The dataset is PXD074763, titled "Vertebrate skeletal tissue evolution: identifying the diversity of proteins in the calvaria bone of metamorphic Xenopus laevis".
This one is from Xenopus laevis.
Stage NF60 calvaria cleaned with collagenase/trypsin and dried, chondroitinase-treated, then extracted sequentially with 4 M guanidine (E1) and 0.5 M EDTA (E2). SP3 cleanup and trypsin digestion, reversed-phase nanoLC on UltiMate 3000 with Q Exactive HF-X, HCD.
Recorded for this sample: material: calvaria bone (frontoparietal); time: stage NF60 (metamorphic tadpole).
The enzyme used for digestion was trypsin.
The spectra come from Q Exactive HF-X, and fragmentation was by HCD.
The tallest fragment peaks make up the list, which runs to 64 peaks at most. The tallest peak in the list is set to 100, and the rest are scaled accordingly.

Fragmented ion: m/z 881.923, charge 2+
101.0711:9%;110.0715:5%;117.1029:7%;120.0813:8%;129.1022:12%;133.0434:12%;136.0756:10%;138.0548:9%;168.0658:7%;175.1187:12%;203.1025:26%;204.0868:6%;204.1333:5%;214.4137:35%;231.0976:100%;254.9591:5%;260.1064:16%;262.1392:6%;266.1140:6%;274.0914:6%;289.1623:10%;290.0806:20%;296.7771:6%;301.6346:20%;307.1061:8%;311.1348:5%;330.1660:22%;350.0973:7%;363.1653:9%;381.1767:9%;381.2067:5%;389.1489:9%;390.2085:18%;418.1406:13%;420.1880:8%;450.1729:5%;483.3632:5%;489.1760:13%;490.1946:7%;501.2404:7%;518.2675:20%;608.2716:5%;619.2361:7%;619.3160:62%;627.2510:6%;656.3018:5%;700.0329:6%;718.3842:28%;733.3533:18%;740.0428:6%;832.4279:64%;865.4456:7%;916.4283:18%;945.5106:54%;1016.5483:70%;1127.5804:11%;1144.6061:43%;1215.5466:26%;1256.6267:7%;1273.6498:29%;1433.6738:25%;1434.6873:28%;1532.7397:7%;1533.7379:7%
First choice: TEVC[Carbamidomethyl]EQALNVTQTNR
Reliability: 0.99
Formula: C70H119N23O28S; Theoretical neutral mass: 1761.8316 Da; Bond coverage: 13 of 14; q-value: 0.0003; Protein: Vitamin K-dependent protein Z (proz.L, A0A1L8HH14); Residues: 337-351; Taxon: Xenopus laevis; Precursor neutral mass: 1761.831 Da; Residues whose order the peaks leave open: T1-E2
Ions assigned:
101.0711:9% "immonium Q";110.0715:5% "unassigned";117.1029:7% "unassigned";120.0813:8% "unassigned";129.1022:12% "unassigned";133.0434:12% "immonium C(cam)";136.0756:10% "unassigned";138.0548:9% "unassigned";168.0658:7% "unassigned";175.1187:12% "y1";203.1025:26% "a2";204.0868:6% "unassigned";204.1333:5% "unassigned";214.4137:35% "unassigned";231.0976:100% "b2";254.9591:5% "unassigned";260.1064:16% "internal VC[Carbamidomethyl]";262.1392:6% "unassigned";266.1140:6% "unassigned";274.0914:6% "unassigned";289.1623:10% "y2";290.0806:20% "internal C[Carbamidomethyl]E";296.7771:6% "unassigned";301.6346:20% "unassigned";307.1061:8% "unassigned";311.1348:5% "unassigned";330.1660:22% "b3";350.0973:7% "unassigned";363.1653:9% "unassigned";381.1767:9% "unassigned";381.2067:5% "unassigned";389.1489:9% "internal EVC[Carbamidomethyl]";390.2085:18% "y3";418.1406:13% "internal C[Carbamidomethyl]EQ";420.1880:8% "unassigned";450.1729:5% "unassigned";483.3632:5% "unassigned";489.1760:13% "internal C[Carbamidomethyl]EQA";490.1946:7% "b4";501.2404:7% "y4-17";518.2675:20% "y4";608.2716:5% "unassigned";619.2361:7% "b5";619.3160:62% "y5";627.2510:6% "unassigned";656.3018:5% "unassigned";700.0329:6% "unassigned";718.3842:28% "y6";733.3533:18% "unassigned";740.0428:6% "unassigned";832.4279:64% "y7";865.4456:7% "unassigned";916.4283:18% "unassigned";945.5106:54% "y8";1016.5483:70% "y9";1127.5804:11% "y10-17";1144.6061:43% "y10";1215.5466:26% "unassigned";1256.6267:7% "y11-17";1273.6498:29% "y11";1433.6738:25% "y12";1434.6873:28% "y12+i";1532.7397:7% "y13";1533.7379:7% "y13+i"